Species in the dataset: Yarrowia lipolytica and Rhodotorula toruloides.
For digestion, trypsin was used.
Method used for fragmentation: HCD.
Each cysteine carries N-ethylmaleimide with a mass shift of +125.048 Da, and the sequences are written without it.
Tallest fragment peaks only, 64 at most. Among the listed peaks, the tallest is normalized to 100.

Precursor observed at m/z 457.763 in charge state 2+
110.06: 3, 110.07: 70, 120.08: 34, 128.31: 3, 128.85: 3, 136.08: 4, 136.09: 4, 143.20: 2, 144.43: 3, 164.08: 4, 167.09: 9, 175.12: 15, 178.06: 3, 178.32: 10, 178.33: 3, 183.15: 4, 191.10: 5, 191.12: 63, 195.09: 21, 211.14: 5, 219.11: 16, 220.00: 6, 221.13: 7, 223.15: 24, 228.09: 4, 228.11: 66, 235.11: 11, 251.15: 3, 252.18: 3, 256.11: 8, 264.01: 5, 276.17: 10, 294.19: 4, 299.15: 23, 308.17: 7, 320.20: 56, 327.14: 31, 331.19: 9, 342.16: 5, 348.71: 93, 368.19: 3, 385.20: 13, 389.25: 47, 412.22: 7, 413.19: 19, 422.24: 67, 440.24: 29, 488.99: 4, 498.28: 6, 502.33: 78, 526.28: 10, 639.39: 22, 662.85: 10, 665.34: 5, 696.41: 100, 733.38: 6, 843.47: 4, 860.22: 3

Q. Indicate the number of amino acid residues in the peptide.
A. Number of residues: 8.

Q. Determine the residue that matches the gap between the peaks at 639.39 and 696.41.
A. For a gap of 57.02, the match is glycine (G), with residue mass 57.02.

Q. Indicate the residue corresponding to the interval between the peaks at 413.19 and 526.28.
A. A residue mass of 113.08, that of leucine or isoleucine (L/I), matches the observed gap of 113.09.

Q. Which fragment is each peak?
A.
110.07 → imm. H
120.08 → imm. F
167.09 → internal GH-CO
175.12 → y1+
191.12 → a2+
195.09 → internal GH
219.11 → b2+
223.15 → internal HI-CO
251.15 → internal HI
276.17 → y2+
308.17 → internal GHI
320.20 → y5++
342.16 → internal FGH
348.71 → y6++
385.20 → a4+
389.25 → y3+
413.19 → b4+
422.24 → y7++
498.28 → a5+
502.33 → y4+
526.28 → b5+
639.39 → y5+
696.41 → y6+

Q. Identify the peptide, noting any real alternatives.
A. AFGHILTR - 99%

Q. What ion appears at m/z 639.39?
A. m/z 639.39 corresponds to y5+, i.e. the last 5 residues (HILTR), charge 1+.

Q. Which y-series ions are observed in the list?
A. y1, y2, y3, y4, y5, y6 and y7.